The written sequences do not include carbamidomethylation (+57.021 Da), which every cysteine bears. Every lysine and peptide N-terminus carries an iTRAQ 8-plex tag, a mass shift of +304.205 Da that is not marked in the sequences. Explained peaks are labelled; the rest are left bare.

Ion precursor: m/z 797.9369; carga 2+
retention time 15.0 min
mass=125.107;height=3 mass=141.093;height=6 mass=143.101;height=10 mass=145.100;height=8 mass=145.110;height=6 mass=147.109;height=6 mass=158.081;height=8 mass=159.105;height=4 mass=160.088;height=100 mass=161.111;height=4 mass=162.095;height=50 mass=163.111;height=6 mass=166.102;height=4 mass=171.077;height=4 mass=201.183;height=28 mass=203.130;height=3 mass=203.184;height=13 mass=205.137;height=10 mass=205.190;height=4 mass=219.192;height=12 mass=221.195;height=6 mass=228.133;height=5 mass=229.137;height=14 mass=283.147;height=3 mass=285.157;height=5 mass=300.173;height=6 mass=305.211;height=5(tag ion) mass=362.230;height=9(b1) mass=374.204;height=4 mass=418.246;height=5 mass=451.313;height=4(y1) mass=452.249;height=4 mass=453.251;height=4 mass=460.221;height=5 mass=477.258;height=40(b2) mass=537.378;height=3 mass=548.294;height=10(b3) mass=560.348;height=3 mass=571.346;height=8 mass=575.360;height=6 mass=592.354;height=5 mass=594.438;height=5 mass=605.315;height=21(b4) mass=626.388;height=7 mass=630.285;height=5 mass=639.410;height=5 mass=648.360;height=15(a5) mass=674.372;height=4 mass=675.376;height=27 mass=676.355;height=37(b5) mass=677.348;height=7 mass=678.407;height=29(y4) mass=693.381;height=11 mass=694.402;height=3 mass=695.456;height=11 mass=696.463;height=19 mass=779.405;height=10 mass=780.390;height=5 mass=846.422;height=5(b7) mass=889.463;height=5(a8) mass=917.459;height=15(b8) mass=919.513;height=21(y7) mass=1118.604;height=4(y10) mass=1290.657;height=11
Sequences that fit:
1) GDAGAP[Oxidation]GAP[Oxidation]GGK | 75%
Measured neutral mass: 1593.859 Da

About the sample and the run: Derived from Homo sapiens. Sample details: material: uterosacral ligament connective tissue. Cleavage enzyme: trypsin. MS/MS acquired on Q Exactive.